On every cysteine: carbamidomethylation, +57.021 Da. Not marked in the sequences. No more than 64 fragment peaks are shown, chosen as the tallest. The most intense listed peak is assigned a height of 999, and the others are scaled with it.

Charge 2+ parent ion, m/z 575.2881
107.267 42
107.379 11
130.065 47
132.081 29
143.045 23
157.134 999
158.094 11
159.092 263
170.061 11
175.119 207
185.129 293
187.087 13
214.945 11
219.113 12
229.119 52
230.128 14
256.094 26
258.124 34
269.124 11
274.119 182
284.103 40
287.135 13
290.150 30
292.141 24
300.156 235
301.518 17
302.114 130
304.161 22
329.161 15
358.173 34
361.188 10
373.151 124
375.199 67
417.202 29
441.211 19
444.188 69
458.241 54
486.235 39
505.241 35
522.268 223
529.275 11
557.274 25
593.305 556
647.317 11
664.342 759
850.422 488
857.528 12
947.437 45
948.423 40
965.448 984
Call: AIDWAAFAER
Posterior probability: 99%
Modifications: none
Elemental formula: C53H76N14O15
Monoisotopic mass: 1148.5615 Da
Matched intensity: 95%
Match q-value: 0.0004
Precursor neutral mass: 1148.562 Da
Order not fixed by the main ion series: A1-I2
Interpreted peaks: 157.134 [a2], 965.448 [y8], 664.342 [y6], 593.305 [y5], 850.422 [y7], 185.129 [b2], 159.092 [imm W], 300.156 [b3], 522.268 [y4], 175.119 [y1], 274.119 [internal-DW-CO], 302.114 [internal-DW], 373.151 [internal-DWA], 444.188 [internal-DWAA], 375.199 [y3], 458.241 [a4], 229.119 [internal-ID], 947.437 [y8-H2O], 948.423 [y8-NH3], 486.235 [b4], 505.241 [y4-NH3], 258.124 [internal-WA], 358.173 [y3-NH3], 290.150 [internal-AAF], 417.202 [y7-NH3²⁺], 557.274 [b5], 304.161 [y2], 329.161 [internal-WAA], 230.128 [internal-WA-CO], 287.135 [y2-NH3], 219.113 [internal-AF], 647.317 [y6-NH3], 529.275 [a5], 158.094 [y1-NH3], 361.188 [internal-AAFA]

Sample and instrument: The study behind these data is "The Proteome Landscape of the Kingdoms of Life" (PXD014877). Conditions of this sample: organism: Gallus gallus; fraction: high-pH fraction 7. Cleavage enzyme: trypsin. For these measurements the instrument was Q Exactive and fragmentation was done by HCD.